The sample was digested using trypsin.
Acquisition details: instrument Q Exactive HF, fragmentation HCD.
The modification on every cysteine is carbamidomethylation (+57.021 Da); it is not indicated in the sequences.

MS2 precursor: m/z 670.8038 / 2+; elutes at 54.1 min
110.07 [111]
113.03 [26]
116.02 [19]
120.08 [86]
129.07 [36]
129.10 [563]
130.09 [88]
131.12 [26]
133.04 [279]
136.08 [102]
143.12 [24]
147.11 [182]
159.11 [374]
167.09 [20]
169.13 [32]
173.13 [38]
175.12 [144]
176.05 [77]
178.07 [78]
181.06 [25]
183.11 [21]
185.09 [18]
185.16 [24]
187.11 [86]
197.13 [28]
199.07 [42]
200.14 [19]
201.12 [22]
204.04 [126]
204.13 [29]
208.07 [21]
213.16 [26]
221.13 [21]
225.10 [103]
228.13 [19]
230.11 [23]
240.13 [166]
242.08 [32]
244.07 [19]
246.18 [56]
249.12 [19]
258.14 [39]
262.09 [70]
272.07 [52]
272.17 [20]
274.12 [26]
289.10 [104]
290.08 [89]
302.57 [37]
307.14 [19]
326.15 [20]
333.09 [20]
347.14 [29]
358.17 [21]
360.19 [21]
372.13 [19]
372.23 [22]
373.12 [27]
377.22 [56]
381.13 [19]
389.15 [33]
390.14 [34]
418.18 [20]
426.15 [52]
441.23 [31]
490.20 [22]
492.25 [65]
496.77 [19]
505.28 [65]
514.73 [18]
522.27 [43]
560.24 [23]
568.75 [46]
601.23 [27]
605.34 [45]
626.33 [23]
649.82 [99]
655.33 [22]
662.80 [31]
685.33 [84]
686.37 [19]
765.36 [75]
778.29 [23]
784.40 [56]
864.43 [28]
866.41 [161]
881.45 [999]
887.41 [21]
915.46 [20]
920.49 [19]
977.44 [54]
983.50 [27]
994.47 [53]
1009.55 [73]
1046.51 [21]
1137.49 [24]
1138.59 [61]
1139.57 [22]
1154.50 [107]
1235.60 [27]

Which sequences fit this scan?
SVCQTCLDMVK (0.99)

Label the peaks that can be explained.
[(129.10, "y1-H2O"), (159.11, "a2"), (133.04, "imm C(cam)"), (147.11, "y1"), (866.41, "y7"), (1154.50, "y9"), (130.09, "y1-NH3"), (187.11, "b2"), (765.36, "y6"), (492.25, "y4"), (246.18, "y2"), (377.22, "y3"), (977.44, "y8-NH3"), (994.47, "y8"), (568.75, "y9-H2O 2+"), (605.34, "y5"), (390.14, "internal-CQT"), (389.15, "internal-CLD"), (347.14, "b3"), (490.20, "internal-TCLD"), (360.19, "y3-NH3"), (372.13, "internal-CQT-H2O")]